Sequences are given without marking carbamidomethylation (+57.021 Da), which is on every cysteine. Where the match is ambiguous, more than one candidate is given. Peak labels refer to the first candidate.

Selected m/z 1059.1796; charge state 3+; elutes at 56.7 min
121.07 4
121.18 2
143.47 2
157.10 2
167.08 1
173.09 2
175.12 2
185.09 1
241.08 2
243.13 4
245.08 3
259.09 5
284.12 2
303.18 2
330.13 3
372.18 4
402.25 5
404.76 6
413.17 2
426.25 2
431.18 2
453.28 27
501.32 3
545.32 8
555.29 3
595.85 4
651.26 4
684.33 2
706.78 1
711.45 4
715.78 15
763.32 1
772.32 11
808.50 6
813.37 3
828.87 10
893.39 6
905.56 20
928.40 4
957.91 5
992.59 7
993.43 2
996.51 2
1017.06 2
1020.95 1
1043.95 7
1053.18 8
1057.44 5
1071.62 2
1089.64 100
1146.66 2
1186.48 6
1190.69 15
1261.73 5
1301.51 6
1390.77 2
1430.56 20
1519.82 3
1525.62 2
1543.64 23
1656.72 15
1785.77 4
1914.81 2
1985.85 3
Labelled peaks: nothing assigned
Peptide call: unidentified
Observed mass: 3174.517 Da

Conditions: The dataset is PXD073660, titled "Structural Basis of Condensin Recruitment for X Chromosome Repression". The material is from Caenorhabditis elegans. Experimental condition: treatment: BS3 cross-linking; dose: 0.5 mM BS3; extract: in-gel trypsin digest of cross-linked bands. Protein digestion was performed with trypsin. The data come from Orbitrap Ascend.